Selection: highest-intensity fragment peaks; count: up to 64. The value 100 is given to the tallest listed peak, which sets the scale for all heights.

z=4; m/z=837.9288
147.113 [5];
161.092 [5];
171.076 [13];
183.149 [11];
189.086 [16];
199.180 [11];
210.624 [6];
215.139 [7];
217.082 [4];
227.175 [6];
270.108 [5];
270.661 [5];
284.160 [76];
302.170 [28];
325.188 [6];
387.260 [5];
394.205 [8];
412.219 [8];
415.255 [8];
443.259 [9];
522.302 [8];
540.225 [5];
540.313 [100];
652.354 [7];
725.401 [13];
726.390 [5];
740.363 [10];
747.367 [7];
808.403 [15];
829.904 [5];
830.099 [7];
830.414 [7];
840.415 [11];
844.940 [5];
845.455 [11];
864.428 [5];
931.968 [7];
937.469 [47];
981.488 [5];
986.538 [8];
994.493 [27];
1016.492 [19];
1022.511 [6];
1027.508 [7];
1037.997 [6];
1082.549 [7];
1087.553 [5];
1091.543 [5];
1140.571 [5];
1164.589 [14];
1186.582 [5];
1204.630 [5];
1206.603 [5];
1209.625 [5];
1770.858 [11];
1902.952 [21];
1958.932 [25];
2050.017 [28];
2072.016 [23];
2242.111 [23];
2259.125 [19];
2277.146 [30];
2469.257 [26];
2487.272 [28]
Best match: unidentified
Measured neutral mass: 3347.686 Da

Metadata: Sample source (organism): Cricetulus griseus. Sample conditions: strain: CHO cells; material: cells; extract: membrane fraction. Digested with trypsin. Tandem mass spectra were obtained on Q Exactive HF. Multiply charged fragments may be listed at their singly charged m/z, since the data were charge-deconvoluted.